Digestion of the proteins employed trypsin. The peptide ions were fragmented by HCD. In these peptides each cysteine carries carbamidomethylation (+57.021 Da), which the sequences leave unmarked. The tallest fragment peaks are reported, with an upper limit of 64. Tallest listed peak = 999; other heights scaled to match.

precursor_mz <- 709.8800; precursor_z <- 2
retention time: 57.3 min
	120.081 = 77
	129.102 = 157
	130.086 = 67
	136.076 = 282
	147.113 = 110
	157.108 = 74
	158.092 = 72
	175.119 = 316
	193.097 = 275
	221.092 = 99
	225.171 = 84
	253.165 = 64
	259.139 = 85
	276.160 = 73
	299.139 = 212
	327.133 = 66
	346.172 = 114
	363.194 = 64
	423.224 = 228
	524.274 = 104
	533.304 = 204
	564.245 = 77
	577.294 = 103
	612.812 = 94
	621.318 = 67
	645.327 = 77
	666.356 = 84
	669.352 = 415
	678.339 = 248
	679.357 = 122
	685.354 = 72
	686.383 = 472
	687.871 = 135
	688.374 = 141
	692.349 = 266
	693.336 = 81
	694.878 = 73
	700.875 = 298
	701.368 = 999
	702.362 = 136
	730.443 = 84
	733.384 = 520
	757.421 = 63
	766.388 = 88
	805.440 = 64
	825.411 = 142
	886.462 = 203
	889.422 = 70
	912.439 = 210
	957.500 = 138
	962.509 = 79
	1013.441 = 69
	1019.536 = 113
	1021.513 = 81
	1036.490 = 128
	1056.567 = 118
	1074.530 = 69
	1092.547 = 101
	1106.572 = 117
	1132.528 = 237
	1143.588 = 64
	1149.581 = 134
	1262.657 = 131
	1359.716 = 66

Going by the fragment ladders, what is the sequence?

A neutral mass of 1417.745 Da follows from the precursor at m/z 709.8800 with charge 2+.

Here is the y series, read from the C-terminus and starting from water plus a proton (19.018):
y1 175.119: +156.101 = R
y3 363.194: +188.075 = possibly G + M, or S + T (order not shown)
y5 533.304: +170.110 = possibly A + V, or G + L/I (order not shown)
y7 733.384: +200.080 = possibly A + E (order not shown)
y 1036.490: +303.106 = a gap of unknown composition
y 1149.581: +113.091 = L/I
y 1262.657: +113.076 = L/I
What remains between the final y ion and the whole peptide (MH+)? 156.10 = R

b ladder as read from the N-terminus, with a proton (1.007) as the base:
b 686.383: +685.376 = a gap of unknown composition
b 757.421: +71.038 = A
b 886.462: +129.041 = E
b 957.500: +71.038 = A
b 1056.567: +99.067 = V
Taking water and the last b ion from MH+ leaves 344.18 = a gap of unknown composition

Reading, N- to C-terminus: RLL[gap 303.106]AEAV[gap 188.075]R (unresolved stretches are given as masses). Any L could be I.

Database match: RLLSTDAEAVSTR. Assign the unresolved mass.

303.106 = STD (calculated 303.107)
188.075 = ST (calculated 188.080)
The peptide's calculated mass is 1417.753 Da.

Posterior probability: 0.99
Identified fragments: [(157.108, "y1-H2O"), (158.092, "y1-NH3"), (175.119, "y1"), (253.165, "b2-NH3"), (259.139, "y2-NH3"), (346.172, "y3-NH3"), (363.194, "y3"), (533.304, "y5"), (669.352, "b6-NH3"), (686.383, "b6"), (700.875, "precursor-H2O++"), (701.368, "precursor-NH3++"), (733.384, "y7"), (757.421, "b7"), (886.462, "b8"), (957.500, "b9"), (1036.490, "y10"), (1056.567, "b10"), (1149.581, "y11"), (1262.657, "y12")]